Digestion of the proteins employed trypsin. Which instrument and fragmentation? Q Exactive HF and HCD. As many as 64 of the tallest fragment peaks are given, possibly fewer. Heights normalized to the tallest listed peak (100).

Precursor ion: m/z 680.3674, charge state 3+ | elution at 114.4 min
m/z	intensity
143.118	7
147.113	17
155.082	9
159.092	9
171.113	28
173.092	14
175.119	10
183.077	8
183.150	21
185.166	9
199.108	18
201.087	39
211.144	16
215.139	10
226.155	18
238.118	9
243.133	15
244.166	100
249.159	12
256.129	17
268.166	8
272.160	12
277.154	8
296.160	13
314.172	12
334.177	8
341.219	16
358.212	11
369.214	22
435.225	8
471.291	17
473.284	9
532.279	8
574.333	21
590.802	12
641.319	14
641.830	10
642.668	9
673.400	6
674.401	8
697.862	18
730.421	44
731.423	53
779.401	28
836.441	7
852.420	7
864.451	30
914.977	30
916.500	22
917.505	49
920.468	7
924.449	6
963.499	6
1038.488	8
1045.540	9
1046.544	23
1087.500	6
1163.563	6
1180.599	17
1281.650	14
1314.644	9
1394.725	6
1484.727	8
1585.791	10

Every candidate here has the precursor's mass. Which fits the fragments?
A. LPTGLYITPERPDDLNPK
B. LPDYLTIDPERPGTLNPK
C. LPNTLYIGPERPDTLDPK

A = LPTGLYITPERPDDLNPK. Matched fragment ions of the b and y series: 16 for A, 7 for B and 5 for C.

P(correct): 99%
Identified fragments: 244.166 = y(2)+ | 864.451 = y(15)++ | 914.977 = y(16)++ | 779.401 = y(13)++ | 369.214 = b(4)+ | 183.150 = a(2)+ | 697.862 = y(12)++ | 226.155 = y(2)-H2O+ | 256.129 = internal-PTG | 471.291 = y(4)+ | 147.113 = y(1)+ | 1180.599 = y(10)+ | 211.144 = b(2)+ | 341.219 = a(4)+ | 1281.650 = y(11)+ | 641.319 = y(11)++ | 590.802 = y(10)++ | 272.160 = internal-TGL | 358.212 = y(3)+ | 238.118 = internal-PTG-H2O | 642.668 = y(17)+++ | 334.177 = internal-GLY | 532.279 = internal-PTGLY | 435.225 = internal-TGLY | 963.499 = y(17)++ | 1394.725 = y(12)+ | 1163.563 = y(10)-NH3+